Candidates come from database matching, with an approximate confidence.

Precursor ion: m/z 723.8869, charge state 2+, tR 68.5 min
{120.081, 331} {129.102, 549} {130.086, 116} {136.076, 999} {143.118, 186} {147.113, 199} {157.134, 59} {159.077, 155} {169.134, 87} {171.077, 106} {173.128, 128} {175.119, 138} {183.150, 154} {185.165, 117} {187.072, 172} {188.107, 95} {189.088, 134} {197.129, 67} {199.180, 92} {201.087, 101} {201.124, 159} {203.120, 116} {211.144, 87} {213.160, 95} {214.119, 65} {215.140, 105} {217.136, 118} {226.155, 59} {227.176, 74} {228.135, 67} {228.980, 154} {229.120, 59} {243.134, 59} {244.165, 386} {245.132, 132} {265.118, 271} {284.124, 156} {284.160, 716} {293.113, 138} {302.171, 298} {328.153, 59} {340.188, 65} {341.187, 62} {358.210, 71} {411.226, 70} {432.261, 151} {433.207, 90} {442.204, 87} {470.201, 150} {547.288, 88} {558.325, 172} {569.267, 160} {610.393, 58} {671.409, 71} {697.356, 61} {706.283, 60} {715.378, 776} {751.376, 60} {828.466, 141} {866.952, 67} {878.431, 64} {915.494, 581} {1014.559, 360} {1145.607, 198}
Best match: STLMVSLPADWVK
P(correct): 99%
Modifications: none | Calculated monoisotopic mass: 1445.7588 Da | Precursor mass error: +0.3 ppm | Explained intensity: 43% | Bond coverage: 9 of 12 | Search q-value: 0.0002 | Neutral mass: 1445.759 Da
Peak identities: 147.113 y1; 432.261 y3; 547.288 y4; 715.378 y6; 828.466 y7; 915.494 y8; 1014.559 y9; 1145.607 y10; 189.088 b2; 302.171 b3; 129.102 y1-H2O; 130.086 y1-NH3; 171.077 b2-H2O; 284.160 b3-H2O; 284.124 int(PAD); 470.201 int(PADW)

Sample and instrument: Recorded for this sample: organism: Metallosphaera javensis; material: whole cells; treatment: none (host monoculture). Protease used: trypsin. The instrument was Orbitrap Exploris 480, and the fragmentation method was HCD.